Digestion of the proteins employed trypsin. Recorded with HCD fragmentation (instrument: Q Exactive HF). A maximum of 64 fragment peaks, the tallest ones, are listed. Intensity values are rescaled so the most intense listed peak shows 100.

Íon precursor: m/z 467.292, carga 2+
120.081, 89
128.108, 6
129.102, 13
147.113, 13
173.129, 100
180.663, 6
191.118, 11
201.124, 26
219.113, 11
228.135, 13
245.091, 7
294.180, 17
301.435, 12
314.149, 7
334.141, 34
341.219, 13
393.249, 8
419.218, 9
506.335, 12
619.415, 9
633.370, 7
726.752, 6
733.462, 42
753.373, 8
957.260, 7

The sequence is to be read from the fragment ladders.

Given a precursor m/z of 467.292 and a charge of 2+, the neutral mass equals 932.569 Da.

For the y series, read from the C-terminus and start from water plus a proton (19.018):
y1 147.113: +128.095 = K
y2 294.180: +147.067 = F
y3 393.249: +99.069 = V
y4 506.335: +113.086 = L/I
y5 619.415: +113.080 = L/I
y6 733.462: +114.047 = N
Intact peptide (MH+) less the final y ion: 200.11 = a gap that may be L/I + S, or T + V (this step gives no order)

That gives {200.11}NLLVFK; these steps do not settle the rest. I and L are not distinguished.

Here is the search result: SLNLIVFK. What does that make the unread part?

- SL: calculated 200.116, observed 200.11
Total: 932.570 Da calculated, 932.569 Da from the precursor.

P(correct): 99%
Explained peaks:
120.081,Imm-F
129.102,y1-H2O
147.113,y1
173.129,a2
201.124,b2
228.135,int. LN
294.180,y2
341.219,int. LNL
393.249,y3
506.335,y4
619.415,y5
733.462,y6